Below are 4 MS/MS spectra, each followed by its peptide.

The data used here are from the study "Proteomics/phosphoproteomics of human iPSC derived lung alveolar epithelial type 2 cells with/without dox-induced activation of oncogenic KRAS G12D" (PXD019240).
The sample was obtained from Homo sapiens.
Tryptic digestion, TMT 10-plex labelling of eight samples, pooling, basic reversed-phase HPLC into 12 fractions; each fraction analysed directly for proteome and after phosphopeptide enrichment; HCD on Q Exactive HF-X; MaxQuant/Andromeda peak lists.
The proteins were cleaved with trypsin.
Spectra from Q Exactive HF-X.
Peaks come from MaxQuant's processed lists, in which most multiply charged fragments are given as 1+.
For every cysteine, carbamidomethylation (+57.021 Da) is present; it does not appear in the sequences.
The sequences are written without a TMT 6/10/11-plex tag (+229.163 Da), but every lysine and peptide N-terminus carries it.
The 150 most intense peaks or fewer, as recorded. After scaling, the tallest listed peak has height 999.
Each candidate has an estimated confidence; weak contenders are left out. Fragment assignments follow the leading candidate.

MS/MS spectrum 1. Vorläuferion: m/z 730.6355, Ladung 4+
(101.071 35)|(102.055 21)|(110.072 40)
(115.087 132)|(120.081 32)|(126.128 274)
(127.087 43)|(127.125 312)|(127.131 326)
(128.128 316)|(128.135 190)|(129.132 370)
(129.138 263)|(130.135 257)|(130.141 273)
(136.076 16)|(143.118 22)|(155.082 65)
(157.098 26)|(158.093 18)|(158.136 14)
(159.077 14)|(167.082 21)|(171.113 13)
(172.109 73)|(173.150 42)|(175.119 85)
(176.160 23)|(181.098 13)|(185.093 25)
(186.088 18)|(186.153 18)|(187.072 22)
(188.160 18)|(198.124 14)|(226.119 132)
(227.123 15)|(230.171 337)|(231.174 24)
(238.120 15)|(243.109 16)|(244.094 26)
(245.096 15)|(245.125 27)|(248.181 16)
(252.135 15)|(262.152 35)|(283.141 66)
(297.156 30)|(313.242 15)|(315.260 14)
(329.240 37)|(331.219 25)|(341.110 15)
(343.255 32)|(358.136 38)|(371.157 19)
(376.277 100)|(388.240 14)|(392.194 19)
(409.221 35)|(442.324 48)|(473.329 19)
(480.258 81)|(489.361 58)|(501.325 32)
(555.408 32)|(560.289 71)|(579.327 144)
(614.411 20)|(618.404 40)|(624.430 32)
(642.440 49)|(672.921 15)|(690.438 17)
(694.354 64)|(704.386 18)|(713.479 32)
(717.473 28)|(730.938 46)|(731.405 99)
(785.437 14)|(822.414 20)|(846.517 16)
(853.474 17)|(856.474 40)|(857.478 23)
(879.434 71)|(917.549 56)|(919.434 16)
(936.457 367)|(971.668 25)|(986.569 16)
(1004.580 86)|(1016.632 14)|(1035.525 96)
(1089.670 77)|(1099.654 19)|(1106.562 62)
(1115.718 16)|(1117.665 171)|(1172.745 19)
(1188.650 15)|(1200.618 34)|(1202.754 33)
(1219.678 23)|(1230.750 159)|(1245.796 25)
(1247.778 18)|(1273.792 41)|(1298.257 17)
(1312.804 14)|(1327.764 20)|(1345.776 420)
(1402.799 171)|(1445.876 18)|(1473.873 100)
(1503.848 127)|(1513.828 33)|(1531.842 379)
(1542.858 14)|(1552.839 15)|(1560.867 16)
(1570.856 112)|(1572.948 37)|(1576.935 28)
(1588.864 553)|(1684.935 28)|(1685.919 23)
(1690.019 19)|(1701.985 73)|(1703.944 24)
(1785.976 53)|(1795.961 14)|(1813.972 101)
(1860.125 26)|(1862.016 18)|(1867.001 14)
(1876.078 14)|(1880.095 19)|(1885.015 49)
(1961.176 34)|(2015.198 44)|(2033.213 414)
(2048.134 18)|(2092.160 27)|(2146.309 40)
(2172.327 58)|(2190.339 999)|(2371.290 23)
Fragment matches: 101.071 immonium Q; 102.055 immonium E; 120.081 immonium F; 126.128 tag reporter; 127.087 internal GP-CO; 127.125 tag reporter; 127.131 tag reporter; 128.128 tag reporter; 128.135 tag reporter; 129.132 tag reporter; 129.138 tag reporter; 130.135 tag reporter; 130.141 tag reporter; 143.118 internal AV-CO; 155.082 internal GP; 157.098 internal VG; 158.093 y1-NH3; 159.077 internal GE-CO; 171.113 internal AV; 175.119 y1; 186.088 internal GQ; 187.072 internal GE; 198.124 internal PQ-CO; 226.119 internal PQ; 227.123 internal PQ iso1; 230.171 cleaved tag; 231.174 cleaved tag iso1; 243.109 internal GGQ; 244.094 internal QD; 245.125 y2-NH3; 262.152 y2; 283.141 internal GPQ; 297.156 internal PQA; 358.136 internal GGQD; 392.194 y3-NH3; 409.221 y3; 480.258 y4; 560.289 b3; 579.327 y5; 694.354 y6; 822.414 y7; 879.434 y8; 917.549 b4; 919.434 y9-NH3; 936.457 y9; 986.569 b5-H2O; 1004.580 b5; 1035.525 y10; 1089.670 a6; 1099.654 b6-H2O; 1106.562 y11; 1117.665 b6; 1202.754 a7; 1230.750 b7; 1327.764 b8-H2O; 1345.776 b8; 1402.799 b9; 1503.848 a10; 1513.828 b10-H2O; 1531.842 b10; 1560.867 a11; 1570.856 b11-H2O; 1588.864 b11; 1785.976 a13; 1795.961 b13-H2O; 1813.972 b13; 1867.001 b14-H2O; 1885.015 b14
Possible identities: {"SQDKSLLDGEGPQAVGGQDVAFSR": "very strong"}

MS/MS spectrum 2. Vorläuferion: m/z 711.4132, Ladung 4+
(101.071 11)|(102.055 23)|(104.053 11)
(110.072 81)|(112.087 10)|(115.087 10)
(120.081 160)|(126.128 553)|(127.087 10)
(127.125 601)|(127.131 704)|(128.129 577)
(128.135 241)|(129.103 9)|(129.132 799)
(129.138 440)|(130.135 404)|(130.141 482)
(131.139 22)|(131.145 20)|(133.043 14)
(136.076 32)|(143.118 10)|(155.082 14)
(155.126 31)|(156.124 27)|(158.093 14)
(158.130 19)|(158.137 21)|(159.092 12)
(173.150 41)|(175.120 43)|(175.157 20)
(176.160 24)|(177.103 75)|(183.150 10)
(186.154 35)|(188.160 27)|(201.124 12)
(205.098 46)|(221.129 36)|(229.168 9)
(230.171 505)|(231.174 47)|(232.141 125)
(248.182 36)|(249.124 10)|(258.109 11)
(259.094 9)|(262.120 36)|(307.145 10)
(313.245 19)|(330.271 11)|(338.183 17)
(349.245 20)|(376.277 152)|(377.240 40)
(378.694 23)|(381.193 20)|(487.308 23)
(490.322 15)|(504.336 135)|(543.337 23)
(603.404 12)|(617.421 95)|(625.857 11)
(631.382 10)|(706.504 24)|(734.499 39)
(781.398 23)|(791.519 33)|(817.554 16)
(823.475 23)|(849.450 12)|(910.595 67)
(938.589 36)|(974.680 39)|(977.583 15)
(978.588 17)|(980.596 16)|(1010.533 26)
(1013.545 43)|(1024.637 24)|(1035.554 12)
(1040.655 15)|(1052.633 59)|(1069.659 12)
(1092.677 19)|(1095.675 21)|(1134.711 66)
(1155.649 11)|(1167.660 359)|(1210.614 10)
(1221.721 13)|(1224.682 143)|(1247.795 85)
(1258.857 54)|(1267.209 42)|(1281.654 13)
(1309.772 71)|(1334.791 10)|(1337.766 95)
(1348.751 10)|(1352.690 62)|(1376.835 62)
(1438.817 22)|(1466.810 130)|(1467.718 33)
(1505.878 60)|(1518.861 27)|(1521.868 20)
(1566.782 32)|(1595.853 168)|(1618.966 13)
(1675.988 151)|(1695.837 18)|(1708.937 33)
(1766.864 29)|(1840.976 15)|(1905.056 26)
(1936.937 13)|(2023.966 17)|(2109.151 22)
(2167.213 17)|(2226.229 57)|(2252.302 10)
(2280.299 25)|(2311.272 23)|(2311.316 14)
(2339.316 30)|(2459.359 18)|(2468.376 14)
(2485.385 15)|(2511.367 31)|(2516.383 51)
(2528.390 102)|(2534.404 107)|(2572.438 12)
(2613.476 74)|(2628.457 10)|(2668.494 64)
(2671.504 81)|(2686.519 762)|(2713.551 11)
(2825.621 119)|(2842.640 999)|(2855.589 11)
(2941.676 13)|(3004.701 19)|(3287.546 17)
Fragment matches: 101.071 immonium Q; 102.055 immonium E; 120.081 immonium F; 126.128 tag reporter; 127.125 tag reporter; 127.131 tag reporter; 128.129 tag reporter; 128.135 tag reporter; 129.132 tag reporter; 129.138 tag reporter; 130.135 tag reporter; 130.141 tag reporter; 131.139 tag reporter; 131.145 tag reporter; 133.043 immonium C(cam); 230.171 cleaved tag; 231.174 cleaved tag iso1; 349.245 a1; 376.277 y1; 377.240 b1; 487.308 y2-NH3; 504.336 y2; 617.421 y3; 631.382 internal LCK; 706.504 a2; 734.499 b2; 791.519 b3; 910.595 a4; 938.589 b4; 974.680 y4; 1024.637 a5; 1052.633 b5; 1134.711 y5; 1167.660 b6; 1224.682 b7; 1247.795 y6; 1309.772 a8; 1337.766 b8; 1376.835 y7; 1438.817 a9; 1466.810 b9; 1505.878 y8; 1595.853 b10; 1618.966 y9; 1675.988 y10; 1708.937 b11; 1905.056 y12; 2109.151 y14; 2226.229 b13; 2311.316 a14; 2339.316 b14; 2842.640 p
Possible identities: {"FKGFNDGLEELCKIQK": "very strong"}

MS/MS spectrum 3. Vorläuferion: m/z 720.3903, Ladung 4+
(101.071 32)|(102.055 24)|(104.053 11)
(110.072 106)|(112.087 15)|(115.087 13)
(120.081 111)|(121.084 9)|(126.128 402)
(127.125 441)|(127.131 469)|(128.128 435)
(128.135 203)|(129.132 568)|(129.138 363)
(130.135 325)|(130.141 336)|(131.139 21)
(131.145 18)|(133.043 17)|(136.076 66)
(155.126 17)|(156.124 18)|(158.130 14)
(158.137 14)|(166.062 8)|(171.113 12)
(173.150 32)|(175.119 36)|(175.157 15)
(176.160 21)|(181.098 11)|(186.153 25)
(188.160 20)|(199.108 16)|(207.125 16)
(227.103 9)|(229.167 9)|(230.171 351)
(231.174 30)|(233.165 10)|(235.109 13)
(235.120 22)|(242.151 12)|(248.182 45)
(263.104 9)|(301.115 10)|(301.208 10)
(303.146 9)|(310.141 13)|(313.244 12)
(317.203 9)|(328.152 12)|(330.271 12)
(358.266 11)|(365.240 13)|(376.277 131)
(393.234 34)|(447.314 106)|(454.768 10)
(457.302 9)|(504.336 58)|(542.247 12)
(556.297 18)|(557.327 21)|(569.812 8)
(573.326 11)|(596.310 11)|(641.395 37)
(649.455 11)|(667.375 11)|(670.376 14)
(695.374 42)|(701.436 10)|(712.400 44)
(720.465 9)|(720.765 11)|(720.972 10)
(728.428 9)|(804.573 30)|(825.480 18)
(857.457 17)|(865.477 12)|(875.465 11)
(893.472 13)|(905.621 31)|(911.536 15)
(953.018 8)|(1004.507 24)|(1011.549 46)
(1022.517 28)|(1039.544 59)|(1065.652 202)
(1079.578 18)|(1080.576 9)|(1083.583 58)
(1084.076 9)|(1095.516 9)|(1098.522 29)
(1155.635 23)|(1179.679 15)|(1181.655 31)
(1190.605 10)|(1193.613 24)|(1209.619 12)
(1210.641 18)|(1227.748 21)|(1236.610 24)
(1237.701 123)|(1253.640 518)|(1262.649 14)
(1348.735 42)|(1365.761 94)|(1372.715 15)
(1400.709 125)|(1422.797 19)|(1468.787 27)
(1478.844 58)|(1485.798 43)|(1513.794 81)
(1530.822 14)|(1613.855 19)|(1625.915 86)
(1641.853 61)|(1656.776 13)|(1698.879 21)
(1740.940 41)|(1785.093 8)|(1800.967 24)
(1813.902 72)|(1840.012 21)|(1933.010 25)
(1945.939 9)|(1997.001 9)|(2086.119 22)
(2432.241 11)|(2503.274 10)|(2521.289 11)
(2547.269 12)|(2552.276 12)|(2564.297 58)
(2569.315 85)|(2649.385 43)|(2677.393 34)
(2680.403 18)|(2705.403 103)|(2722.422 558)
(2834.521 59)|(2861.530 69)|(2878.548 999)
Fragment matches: 101.071 immonium Q; 102.055 immonium E; 112.087 immonium R-NH3; 120.081 immonium F; 121.084 immonium F iso1; 126.128 tag reporter; 127.125 tag reporter; 127.131 tag reporter; 128.128 tag reporter; 128.135 tag reporter; 129.132 tag reporter; 129.138 tag reporter; 130.135 tag reporter; 130.141 tag reporter; 131.139 tag reporter; 131.145 tag reporter; 133.043 immonium C(cam); 136.076 immonium Y; 230.171 cleaved tag; 231.174 cleaved tag iso1; 301.115 internal QGD; 310.141 internal PTE-H2O; 328.152 internal PTE; 358.266 y1-H2O; 365.240 a1; 376.277 y1; 393.234 b1; 447.314 y2; 542.247 internal PTEVD; 556.297 b2; 569.812 b7++; 695.374 b3-NH3; 712.400 b3; 804.573 y3; 893.472 b5-NH3; 905.621 y4; 1011.549 a6; 1022.517 b6-NH3; 1039.544 b6; 1065.652 y5; 1236.610 b8-NH3; 1237.701 y7; 1253.640 b8; 1348.735 y8-NH3; 1365.761 y8; 1372.715 a9; 1400.709 b9; 1478.844 y9; 1485.798 a10; 1513.794 b10; 1613.855 a11; 1625.915 y10; 1641.853 b11; 1698.879 b12; 1740.940 y11; 1813.902 b13; 1840.012 y12; 2432.241 b16; 2503.274 b17; 2878.548 p
Possible identities: {"YYRPTEVDFLQGDCTKAK": "very strong"}

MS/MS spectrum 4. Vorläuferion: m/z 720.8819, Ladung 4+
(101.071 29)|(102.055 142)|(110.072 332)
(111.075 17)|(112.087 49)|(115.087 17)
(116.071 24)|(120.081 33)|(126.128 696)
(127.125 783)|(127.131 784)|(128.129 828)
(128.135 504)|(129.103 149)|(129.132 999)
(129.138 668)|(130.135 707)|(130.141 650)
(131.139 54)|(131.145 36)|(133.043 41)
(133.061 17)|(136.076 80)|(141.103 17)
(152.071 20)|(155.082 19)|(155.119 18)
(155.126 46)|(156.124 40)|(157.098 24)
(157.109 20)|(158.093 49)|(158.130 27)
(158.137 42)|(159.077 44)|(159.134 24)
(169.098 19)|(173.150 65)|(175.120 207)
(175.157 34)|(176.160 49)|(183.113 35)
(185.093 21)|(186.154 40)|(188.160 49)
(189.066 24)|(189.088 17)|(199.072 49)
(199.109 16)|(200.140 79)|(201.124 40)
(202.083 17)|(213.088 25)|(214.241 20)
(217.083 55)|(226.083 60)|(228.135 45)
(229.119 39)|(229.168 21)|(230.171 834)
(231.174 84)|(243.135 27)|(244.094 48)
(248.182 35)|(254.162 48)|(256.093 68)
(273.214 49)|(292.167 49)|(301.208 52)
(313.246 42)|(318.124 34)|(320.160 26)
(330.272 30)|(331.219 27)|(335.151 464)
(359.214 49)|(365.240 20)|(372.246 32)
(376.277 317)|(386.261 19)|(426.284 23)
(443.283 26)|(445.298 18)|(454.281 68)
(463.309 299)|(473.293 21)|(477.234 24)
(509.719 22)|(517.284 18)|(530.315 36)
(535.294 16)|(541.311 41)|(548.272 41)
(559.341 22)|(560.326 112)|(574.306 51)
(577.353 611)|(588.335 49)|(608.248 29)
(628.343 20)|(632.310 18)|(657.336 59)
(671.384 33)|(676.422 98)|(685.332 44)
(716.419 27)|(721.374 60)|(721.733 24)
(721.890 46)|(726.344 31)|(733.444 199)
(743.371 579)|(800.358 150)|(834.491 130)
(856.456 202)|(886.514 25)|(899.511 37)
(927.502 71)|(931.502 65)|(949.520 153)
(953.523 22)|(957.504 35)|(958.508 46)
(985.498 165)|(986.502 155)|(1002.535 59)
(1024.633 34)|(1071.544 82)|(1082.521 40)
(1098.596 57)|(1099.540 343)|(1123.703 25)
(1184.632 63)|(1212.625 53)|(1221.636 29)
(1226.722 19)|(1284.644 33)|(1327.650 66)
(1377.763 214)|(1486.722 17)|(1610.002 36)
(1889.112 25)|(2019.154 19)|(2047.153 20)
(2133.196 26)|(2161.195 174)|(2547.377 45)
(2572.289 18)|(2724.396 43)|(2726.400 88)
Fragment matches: 102.055 immonium E; 110.072 immonium H; 111.075 immonium H iso1; 112.087 immonium R-NH3; 120.081 immonium F; 126.128 tag reporter; 127.125 tag reporter; 127.131 tag reporter; 128.129 tag reporter; 128.135 tag reporter; 129.132 tag reporter; 129.138 tag reporter; 130.135 tag reporter; 130.141 tag reporter; 131.139 tag reporter; 131.145 tag reporter; 133.043 immonium C(cam); 157.109 y1-H2O; 158.093 y1-NH3; 175.120 y1; 230.171 cleaved tag; 231.174 cleaved tag iso1; 273.214 a1; 301.208 b1; 318.124 y2-NH3; 335.151 y2; 372.246 b2; 443.283 b3; 530.315 b4; 608.248 y5; 1024.633 b6; 1123.703 b7; 1610.002 b9
Possible identities: {"AAASHKVKEFCENLSADCR": "very strong"}